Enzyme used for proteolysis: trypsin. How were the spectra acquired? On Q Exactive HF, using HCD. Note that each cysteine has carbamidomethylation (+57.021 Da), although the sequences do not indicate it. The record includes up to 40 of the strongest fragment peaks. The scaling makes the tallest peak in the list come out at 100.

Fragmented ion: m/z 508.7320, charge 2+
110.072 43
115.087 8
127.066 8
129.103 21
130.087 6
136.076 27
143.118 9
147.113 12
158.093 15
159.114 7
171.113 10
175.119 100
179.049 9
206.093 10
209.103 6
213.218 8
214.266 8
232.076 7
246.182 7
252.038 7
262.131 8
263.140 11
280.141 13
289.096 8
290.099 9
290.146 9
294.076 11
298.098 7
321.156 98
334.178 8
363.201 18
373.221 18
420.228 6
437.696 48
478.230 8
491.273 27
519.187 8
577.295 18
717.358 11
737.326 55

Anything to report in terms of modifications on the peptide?
No.

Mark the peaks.
m/z 110.072: immonium H
m/z 115.087: a2
m/z 158.093: y1-NH3
m/z 175.119: y1
m/z 209.103: AH internal
m/z 262.131: b3-H2O
m/z 280.141: b3
m/z 298.098: HC internal
m/z 363.201: y3
m/z 437.696: y7++
m/z 478.230: y4
m/z 577.295: y5
m/z 737.326: y6

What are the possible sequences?
AAHCVDTSR (confident, 99%)

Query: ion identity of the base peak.
At m/z 175.119 the ion is y1, which denotes the last residue (R), charge 1+.

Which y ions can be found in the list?
y1, y3, y4, y5, y6 and y7.

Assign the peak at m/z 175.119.
m/z 175.119 corresponds to y1, i.e. the last residue (R), charge 1+.

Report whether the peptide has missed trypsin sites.
Missed sites: 0.